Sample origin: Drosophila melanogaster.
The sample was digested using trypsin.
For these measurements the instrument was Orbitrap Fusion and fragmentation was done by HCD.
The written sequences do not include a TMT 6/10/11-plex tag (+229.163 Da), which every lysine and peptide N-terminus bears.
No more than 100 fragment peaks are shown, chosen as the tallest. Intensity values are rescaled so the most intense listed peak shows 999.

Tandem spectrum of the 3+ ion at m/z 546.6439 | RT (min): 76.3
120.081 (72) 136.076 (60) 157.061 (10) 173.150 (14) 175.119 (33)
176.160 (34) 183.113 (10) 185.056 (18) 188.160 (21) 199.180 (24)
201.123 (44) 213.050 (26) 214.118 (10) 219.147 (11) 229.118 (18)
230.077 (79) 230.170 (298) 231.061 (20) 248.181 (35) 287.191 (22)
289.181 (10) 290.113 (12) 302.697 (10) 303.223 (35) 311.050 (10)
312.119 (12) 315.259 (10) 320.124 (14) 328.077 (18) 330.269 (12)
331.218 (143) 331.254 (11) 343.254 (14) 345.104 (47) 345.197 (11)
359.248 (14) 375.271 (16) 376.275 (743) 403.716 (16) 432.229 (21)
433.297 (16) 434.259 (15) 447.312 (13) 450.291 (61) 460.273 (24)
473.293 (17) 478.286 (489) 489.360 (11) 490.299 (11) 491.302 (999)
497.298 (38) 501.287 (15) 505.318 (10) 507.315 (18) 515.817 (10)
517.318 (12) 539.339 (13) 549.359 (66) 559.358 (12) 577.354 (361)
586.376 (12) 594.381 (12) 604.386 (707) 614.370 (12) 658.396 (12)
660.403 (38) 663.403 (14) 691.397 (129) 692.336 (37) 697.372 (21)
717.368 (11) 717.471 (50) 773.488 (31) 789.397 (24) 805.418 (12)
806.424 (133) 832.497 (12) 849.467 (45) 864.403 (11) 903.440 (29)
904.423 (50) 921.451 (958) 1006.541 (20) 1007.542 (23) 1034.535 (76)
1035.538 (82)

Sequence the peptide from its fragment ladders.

The precursor sits at m/z 546.6439 with charge 3+, so the neutral mass is 1636.910 Da.

y series, reading in from the C-terminus, initial value water plus a proton (19.018):
y1 376.275: +357.257 = K(+229.16)
y2 491.302: +115.027 = D
y3 604.386: +113.084 = L/I
y4 717.471: +113.085 = L/I
y5 832.497: +115.026 = D
How far from the last y ion to MH+? 805.42 = a gap, not read here

b series, read from the N-terminus, beginning at a proton (1.007):
b1 331.218: +330.211 = T with the terminal +229.16
b2 478.286: +147.068 = F
b3 577.354: +99.068 = V
b4 691.397: +114.043 = N
b5 806.424: +115.027 = D
b6 921.451: +115.027 = D
b7 1034.535: +113.084 = L/I
From: last b ion; to: whole peptide (MH+ - H2O); difference: 585.37 = a gap, not read here

The matching sequence is TFVNDDIIDK, which has a calculated mass of 1636.908 Da. Telling L from I takes more than these masses.

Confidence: very strong, 99%
Fragment ions:
  120.081 immonium F
  201.123 internal-DI-CO
  214.118 internal-VN
  229.118 internal-DI
  230.077 internal-ND
  230.170 tag ion
  231.061 internal-DD
  302.697 y3++
  303.223 a1
  331.218 b1
  345.104 internal-NDD
  359.248 y1-NH3
  376.275 y1
  450.291 a2
  460.273 b2-H2O
  473.293 y2-H2O
  478.286 b2
  491.302 y2
  549.359 a3
  577.354 b3
  586.376 y3-H2O
  604.386 y3
  663.403 a4
  691.397 b4
  717.471 y4
  789.397 b5-NH3
  806.424 b5
  832.497 y5
  903.440 b6-H2O
  904.423 b6-NH3
  921.451 b6
  1006.541 a7
  1007.542 a7 M+1
  1034.535 b7
  1035.538 b7 M+1